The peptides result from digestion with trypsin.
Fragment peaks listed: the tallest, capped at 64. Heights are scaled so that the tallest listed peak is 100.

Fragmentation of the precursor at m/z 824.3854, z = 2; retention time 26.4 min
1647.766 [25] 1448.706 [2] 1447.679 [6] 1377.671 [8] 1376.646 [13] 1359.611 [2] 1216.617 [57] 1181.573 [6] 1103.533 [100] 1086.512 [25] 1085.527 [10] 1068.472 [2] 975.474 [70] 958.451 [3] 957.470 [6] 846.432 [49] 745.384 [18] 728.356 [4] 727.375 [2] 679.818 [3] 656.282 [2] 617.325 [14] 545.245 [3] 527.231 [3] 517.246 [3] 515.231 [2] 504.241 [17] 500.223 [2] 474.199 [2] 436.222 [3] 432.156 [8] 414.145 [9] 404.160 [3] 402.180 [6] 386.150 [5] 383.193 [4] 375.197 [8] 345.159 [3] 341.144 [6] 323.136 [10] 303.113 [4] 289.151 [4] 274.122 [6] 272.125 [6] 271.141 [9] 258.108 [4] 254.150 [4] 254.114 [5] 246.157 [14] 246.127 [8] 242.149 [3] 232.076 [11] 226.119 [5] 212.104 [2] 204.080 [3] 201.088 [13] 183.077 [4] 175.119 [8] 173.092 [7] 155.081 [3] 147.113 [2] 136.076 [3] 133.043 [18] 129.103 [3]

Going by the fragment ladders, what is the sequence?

Neutral precursor mass: 1646.756 Da, from m/z 824.3854 at charge 2+.

Beginning at water plus a proton (19.018), read the y ions from the C-terminus:
y1 175.119: +156.101 = R
y2 246.157: +71.038 = A
y3 375.197: +129.040 = E
y4 504.241: +129.044 = E
y5 617.325: +113.084 = L/I
y6 745.384: +128.059 = Q
y7 846.432: +101.048 = T
y8 975.474: +129.042 = perhaps E
y9 1103.533: +128.059 = Q
y10 1216.617: +113.084 = L/I
y11 1376.646: +160.029 = C(+57.02)
y12 1447.679: +71.033 = A
The last y ion falls 200.08 short of MH+, which corresponds to a gap that could be A + E

b fragments, read from the N-terminus, starting with one proton (1.007):
b2 201.088: +200.081 = a gap that could be A + E
b3 272.125: +71.037 = A
b4 432.156: +160.031 = C(+57.02)
b5 545.245: +113.089 = L/I

The steps fix [200.081 Da]AC(+57.02)LQ[129.042 Da]TQLEEAR, where a mass stands for residues that they leave open. Mass does not tell L from I, so L stands for either.

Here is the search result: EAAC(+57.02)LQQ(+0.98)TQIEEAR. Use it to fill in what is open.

The gap of 200.081 is EA, calculated 200.080.
The gap of 129.042 is Q(+0.98), calculated 129.043.
Total: 1646.757 Da calculated, 1646.756 Da from the precursor.

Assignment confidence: 0.99
Fragment assignments: 175.12: y(1) +R; 246.16: y(2) +A; 375.20: y(3) +E; 504.24: y(4) +E; 617.33: y(5) +I; 745.38: y(6) +Q; 846.43: y(7) +T; 975.47: y(8) +Q(+0.98); 1103.53: y(9) +Q; 1216.62: y(10) +L; 1376.65: y(11) +C(+57.02); 1447.68: y(12) +A; 201.09: b(2) +EA; 272.13: b(3) +A; 432.16: b(4) +C(+57.02); 545.25: b(5) +L; 727.38: y(6)-H2O; 728.36: y(6)-NH3; 957.47: y(8)-H2O; 958.45: y(8)-NH3; 1085.53: y(9)-H2O; 1086.51: y(9)-NH3; 1359.61: y(11)-NH3; 679.82: y(11)-H2O²⁺; 183.08: b(2)-H2O; 254.11: b(3)-H2O; 414.15: b(4)-H2O; 527.23: b(5)-H2O; 173.09: a(2); 404.16: a(4); 517.25: a(5); 1647.77: prec; 204.08: internal AC(+57.02)-CO; 232.08: internal AC(+57.02); 242.15: internal LQ; 246.13: internal C(+57.02)L-CO; 258.11: internal QQ(+0.98); 274.12: internal C(+57.02)L; 303.11: internal AAC(+57.02); 345.16: internal AC(+57.02)L; 402.18: internal C(+57.02)LQ; 133.04: Imm-C(cam)